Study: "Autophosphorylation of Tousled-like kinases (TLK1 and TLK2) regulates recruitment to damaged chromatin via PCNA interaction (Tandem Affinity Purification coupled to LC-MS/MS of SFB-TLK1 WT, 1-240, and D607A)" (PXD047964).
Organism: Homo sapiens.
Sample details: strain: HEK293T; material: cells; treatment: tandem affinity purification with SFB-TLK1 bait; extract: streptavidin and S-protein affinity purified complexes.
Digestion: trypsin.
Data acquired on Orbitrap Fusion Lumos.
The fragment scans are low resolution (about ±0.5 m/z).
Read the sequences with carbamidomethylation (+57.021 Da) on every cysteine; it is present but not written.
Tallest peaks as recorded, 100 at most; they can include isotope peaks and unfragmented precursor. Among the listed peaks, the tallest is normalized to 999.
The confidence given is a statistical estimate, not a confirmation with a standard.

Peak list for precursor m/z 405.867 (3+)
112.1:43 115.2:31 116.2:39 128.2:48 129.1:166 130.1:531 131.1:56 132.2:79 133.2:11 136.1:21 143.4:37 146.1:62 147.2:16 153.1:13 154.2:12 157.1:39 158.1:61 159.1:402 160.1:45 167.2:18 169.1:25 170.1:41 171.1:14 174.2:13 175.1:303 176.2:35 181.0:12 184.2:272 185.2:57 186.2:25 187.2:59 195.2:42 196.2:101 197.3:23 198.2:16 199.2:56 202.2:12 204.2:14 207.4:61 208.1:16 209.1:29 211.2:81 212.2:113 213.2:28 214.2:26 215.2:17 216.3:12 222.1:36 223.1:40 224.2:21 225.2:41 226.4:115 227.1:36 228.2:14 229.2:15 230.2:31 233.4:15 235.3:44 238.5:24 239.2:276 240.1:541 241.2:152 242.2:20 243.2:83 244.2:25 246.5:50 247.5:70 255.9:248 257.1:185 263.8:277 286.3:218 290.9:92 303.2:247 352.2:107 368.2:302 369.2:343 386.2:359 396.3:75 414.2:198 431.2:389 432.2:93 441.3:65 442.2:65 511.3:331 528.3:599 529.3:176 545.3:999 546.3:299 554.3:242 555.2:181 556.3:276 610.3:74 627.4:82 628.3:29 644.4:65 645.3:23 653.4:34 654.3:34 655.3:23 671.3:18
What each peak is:
y1 +R	175.1
y2 +Q	303.2
y3 +Q	431.2
y4 +N	545.3
y5 +V	644.4
b3 +QQE	386.2
b5 +WV	671.3
y1-H2O	157.1
y1-NH3	158.1
y3-NH3	414.2
y5-NH3	627.4
b2-H2O	239.2
b2-NH3	240.1
b3-NH3	369.2
b4-H2O	554.3
W immonium	159.1
y3 isotope	432.2
y4 isotope	546.3
y5-NH3 isotope	628.3
y5 isotope	645.3
Peptide matches:
1. QQEWVNQQR: 0.99
Monoisotopic mass: 1214.5792 Da
Share of listed intensity explained: 43%
Taxon: Homo sapiens